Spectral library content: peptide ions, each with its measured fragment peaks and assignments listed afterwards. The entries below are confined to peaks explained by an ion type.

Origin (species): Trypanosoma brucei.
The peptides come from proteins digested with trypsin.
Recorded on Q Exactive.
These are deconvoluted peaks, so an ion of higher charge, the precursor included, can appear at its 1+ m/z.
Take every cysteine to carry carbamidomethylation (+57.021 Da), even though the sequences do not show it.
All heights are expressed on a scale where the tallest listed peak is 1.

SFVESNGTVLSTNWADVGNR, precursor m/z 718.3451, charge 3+
1. peak(102.056, 0.12) [immonium E]
2. peak(120.081, 0.56) [immonium F]
3. peak(159.092, 0.63) [immonium W]
4. peak(173.129, 0.14) [TV-28 internal]
5. peak(175.120, 0.25) [y1]
6. peak(201.124, 0.22) [TV internal]
7. peak(207.113, 0.99) [a2]
8. peak(229.119, 0.18) [VE internal]
9. peak(235.108, 0.72) [b2]
10. peak(334.176, 0.19) [b3]
11. peak(346.183, 0.33) [y3]
12. peak(445.254, 0.77) [y4]
13. peak(543.248, 0.10) [y5-17]
14. peak(560.281, 0.63) [y5]
15. peak(631.317, 1.00) [y6]
16. peak(817.397, 0.60) [y7]
17. peak(903.421, 0.16) [b9-18]
18. peak(931.442, 0.41) [y8]
19. peak(1032.482, 0.28) [y9]
20. peak(1102.497, 0.14) [y10-17]
21. peak(1119.522, 0.47) [y10]
22. peak(1215.583, 0.13) [y11-17]
23. peak(1232.609, 0.20) [y11]
Posterior probability: 0.99

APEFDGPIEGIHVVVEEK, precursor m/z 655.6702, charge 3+
1. peak(102.056, 0.26) [immonium E]
2. peak(110.072, 1.00) [immonium H]
3. peak(120.081, 0.84) [immonium F]
4. peak(129.103, 0.76) [y1-18]
5. peak(130.065, 0.66) [y2-17(2+)]
6. peak(130.086, 0.30) [y1-17]
7. peak(141.102, 0.58) [a2]
8. peak(147.113, 0.49) [y1]
9. peak(169.098, 0.42) [b2]
10. peak(258.144, 0.23) [y2-18]
11. peak(276.156, 0.39) [y2]
12. peak(298.140, 0.21) [b3]
13. peak(603.337, 0.29) [y5]
14. peak(839.464, 0.46) [y7]
15. peak(995.439, 0.23) [b10-18]
16. peak(1009.575, 0.33) [y9]
17. peak(1138.611, 0.27) [y10]
18. peak(1348.746, 0.24) [y12]
19. peak(1405.774, 0.80) [y13]
20. peak(1520.790, 0.27) [y14]
21. peak(1667.854, 0.48) [y15]
22. peak(1893.952, 0.84) [y17]
Posterior probability: 0.99

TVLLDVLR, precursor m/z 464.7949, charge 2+
1. peak(112.087, 0.01) [immonium R-17]
2. peak(158.093, 0.02) [y1-17]
3. peak(173.129, 0.96) [a2]
4. peak(175.119, 0.14) [y1]
5. peak(185.165, 0.03) [VL-28 internal]
6. peak(199.181, 0.06) [LL-28 internal]
7. peak(201.124, 0.30) [b2]
8. peak(213.161, 0.02) [VL internal]
9. peak(227.176, 0.02) [LL internal]
10. peak(271.177, 0.04) [y2-17]
11. peak(288.204, 0.02) [y2]
12. peak(314.208, 0.04) [b3]
13. peak(328.188, 0.02) [LDV internal]
14. peak(342.203, 0.04) [LLD internal]
15. peak(387.272, 0.21) [y3]
16. peak(441.272, 0.02) [VLLD internal]
17. peak(485.274, 0.01) [y4-17]
18. peak(502.300, 0.25) [y4]
19. peak(615.384, 0.36) [y5]
20. peak(711.443, 0.01) [y6-17]
21. peak(728.468, 1.00) [y6]
22. peak(827.535, 0.02) [y7]
Posterior probability: 0.99

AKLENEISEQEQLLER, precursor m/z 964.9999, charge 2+
1. peak(175.119, 0.14) [y1]
2. peak(183.114, 0.01) [b2-17]
3. peak(200.140, 0.15) [b2]
4. peak(215.140, 0.01) [LE-28 internal]
5. peak(216.098, 0.03) [EN-28 internal]
6. peak(243.135, 0.04) [LE internal]
7. peak(244.093, 0.02) [EN internal]
8. peak(295.214, 0.06) [b3-18]
9. peak(304.161, 0.06) [y2]
10. peak(313.225, 0.07) [b3]
11. peak(357.179, 0.04) [LEN internal]
12. peak(417.248, 0.05) [y3]
13. peak(442.268, 0.05) [b4]
14. peak(486.221, 0.04) [LENE internal]
15. peak(530.332, 0.04) [y4]
16. peak(539.284, 0.02) [b5-17]
17. peak(658.389, 0.11) [y5]
18. peak(668.331, 0.05) [b6-17]
19. peak(685.352, 0.04) [b6]
20. peak(787.438, 0.06) [y6]
21. peak(798.444, 0.05) [b7]
22. peak(915.494, 0.09) [y7]
23. peak(929.484, 0.03) [y15(2+)]
24. peak(1044.530, 0.07) [y8]
25. peak(1131.566, 0.57) [y9]
26. peak(1244.649, 0.28) [y10]
27. peak(1373.684, 0.10) [y11]
28. peak(1487.744, 0.10) [y12]
29. peak(1616.780, 0.07) [y13]
30. peak(1729.855, 0.08) [y14]
31. peak(1928.997, 1.00) [prec]
Posterior probability: 0.99

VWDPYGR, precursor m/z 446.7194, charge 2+
1. peak(136.076, 0.07) [immonium Y]
2. peak(158.092, 0.03) [y1-17]
3. peak(159.092, 0.07) [immonium W]
4. peak(175.119, 0.14) [y1]
5. peak(246.633, 0.02) [y4(2+)]
6. peak(258.161, 0.15) [a2]
7. peak(286.158, 0.05) [b2]
8. peak(395.203, 0.02) [y3]
9. peak(474.248, 0.03) [y4-18]
10. peak(475.232, 0.04) [y4-17]
11. peak(492.257, 1.00) [y4]
12. peak(607.284, 0.19) [y5]
13. peak(776.338, 0.02) [y6-17]
14. peak(793.362, 0.09) [y6]
Posterior probability: 0.99

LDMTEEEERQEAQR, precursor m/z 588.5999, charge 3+
1. peak(101.072, 0.06) [immonium Q]
2. peak(102.056, 0.07) [immonium E]
3. peak(104.053, 0.11) [immonium M]
4. peak(175.119, 0.13) [y1]
5. peak(201.087, 0.06) [EA internal]
6. peak(201.124, 0.14) [a2]
7. peak(229.119, 0.17) [b2]
8. peak(231.097, 0.03) [TE internal]
9. peak(374.216, 0.06) [y3]
10. peak(787.418, 0.06) [y6]
11. peak(916.459, 0.10) [y7]
12. peak(1045.500, 0.09) [y8]
13. peak(1285.575, 0.06) [y10-18]
14. peak(1303.589, 0.33) [y10]
15. peak(1386.622, 0.05) [y11-18]
16. peak(1404.637, 0.69) [y11]
17. peak(1517.665, 0.10) [y12-18]
18. peak(1535.676, 1.00) [y12]
19. peak(1632.688, 0.10) [y13-18]
20. peak(1650.703, 0.88) [y13]
Posterior probability: 0.99